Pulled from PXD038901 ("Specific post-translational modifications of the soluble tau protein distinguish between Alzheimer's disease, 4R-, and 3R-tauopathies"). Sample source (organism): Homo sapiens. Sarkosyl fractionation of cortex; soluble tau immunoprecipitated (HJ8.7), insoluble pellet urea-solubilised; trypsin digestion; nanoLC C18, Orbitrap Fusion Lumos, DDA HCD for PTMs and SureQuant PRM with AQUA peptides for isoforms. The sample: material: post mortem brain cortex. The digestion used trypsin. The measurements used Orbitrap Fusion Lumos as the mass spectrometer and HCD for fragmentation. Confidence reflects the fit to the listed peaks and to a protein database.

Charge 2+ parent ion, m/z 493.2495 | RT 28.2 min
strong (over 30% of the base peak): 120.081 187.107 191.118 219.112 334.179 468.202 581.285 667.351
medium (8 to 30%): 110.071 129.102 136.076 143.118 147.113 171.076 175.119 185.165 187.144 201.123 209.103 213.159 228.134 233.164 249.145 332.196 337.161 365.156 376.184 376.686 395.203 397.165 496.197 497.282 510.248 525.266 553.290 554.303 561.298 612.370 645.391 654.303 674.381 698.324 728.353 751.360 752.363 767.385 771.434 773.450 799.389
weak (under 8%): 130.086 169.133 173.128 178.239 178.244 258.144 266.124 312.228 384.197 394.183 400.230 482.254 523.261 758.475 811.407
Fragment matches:
y2: 187.107
y3: 258.144
y4: 395.203
y5: 523.261
y6: 654.303
y7: 767.385
y7^2+: 384.197
b2: 219.112
b3: 332.196
b6: 728.353
b7: 799.389
a2: 191.118
internal QHA: 337.161
internal MQH: 397.165
internal MQHA: 468.202
internal LMQH: 510.248
imm. H: 110.071
imm. F: 120.081
Proposed peptides: {"AFLMQHAPA": 0.99}
PTMs: none; Molecular formula: C45H68N12O11S; Precursor mass error: -0.7 ppm; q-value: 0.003; From protein: Lon protease homolog, mitochondrial (LONP1, P36776); Protein positions: 823-831; Species: Homo sapiens; Measured neutral mass: 984.484 Da